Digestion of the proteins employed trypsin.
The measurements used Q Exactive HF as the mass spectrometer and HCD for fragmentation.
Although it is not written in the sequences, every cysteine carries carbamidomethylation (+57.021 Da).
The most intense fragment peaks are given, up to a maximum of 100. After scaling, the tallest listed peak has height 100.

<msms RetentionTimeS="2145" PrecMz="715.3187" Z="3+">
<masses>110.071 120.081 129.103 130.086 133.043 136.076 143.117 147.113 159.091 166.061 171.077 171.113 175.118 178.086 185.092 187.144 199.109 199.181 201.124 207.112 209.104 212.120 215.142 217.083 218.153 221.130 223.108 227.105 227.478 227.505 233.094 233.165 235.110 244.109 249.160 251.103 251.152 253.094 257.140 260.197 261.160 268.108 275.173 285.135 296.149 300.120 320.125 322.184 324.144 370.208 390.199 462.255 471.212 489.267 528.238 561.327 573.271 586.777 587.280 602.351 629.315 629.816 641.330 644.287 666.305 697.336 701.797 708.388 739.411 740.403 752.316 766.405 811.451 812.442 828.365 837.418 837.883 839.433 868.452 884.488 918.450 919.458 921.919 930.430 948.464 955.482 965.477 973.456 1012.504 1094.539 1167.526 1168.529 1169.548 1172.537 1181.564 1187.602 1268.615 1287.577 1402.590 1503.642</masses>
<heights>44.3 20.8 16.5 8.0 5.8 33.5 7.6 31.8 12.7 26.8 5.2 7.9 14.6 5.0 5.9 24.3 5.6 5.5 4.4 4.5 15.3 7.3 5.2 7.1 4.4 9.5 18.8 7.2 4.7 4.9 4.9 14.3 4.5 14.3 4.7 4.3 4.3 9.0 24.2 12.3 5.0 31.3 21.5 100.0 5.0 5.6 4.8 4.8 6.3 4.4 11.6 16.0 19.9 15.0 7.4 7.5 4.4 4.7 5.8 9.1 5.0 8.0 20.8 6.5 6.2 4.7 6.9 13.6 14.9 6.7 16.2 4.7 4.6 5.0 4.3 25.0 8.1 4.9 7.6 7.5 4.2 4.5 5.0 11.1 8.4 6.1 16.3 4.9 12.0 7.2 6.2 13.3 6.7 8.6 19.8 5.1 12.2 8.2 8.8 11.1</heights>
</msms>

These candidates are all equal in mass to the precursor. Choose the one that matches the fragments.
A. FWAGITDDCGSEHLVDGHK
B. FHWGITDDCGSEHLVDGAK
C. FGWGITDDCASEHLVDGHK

Choice B (FHWGITDDCGSEHLVDGAK).

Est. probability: 99%
Annotation: 285.135 -> b2, 110.071 -> immonium H, 147.113 -> y1, 257.140 -> a2, 275.173 -> y3, 120.081 -> immonium F, 641.330 -> b5, 471.212 -> b3, 129.103 -> y1-H2O, 752.316 -> y14++, 489.267 -> y5, 739.411 -> y7, 244.109 -> internal-WG, 159.091 -> immonium W, 1012.504 -> y10, 390.199 -> y4, 930.430 -> y17++, 1503.642 -> y14, 602.351 -> y6, 1402.590 -> y13, 1172.537 -> y11, 1287.577 -> y12, 130.086 -> y1-NH3, 171.113 -> internal-GI, 143.117 -> internal-GI-CO, 868.452 -> y8, 528.238 -> b4, 227.105 -> b3-H2O++, 217.083 -> internal-TD, 701.797 -> y13++, 644.287 -> y12++, 324.144 -> internal-HW, 955.482 -> y9, 133.043 -> immonium C(cam), 587.280 -> y11++ isotope, 296.149 -> internal-HW-CO, 921.919 -> y17-NH3++, 586.777 -> y11++, 201.124 -> y2-NH3, 218.153 -> y2, 370.208 -> y7++, 828.365 -> b14++, 251.152 -> internal-HL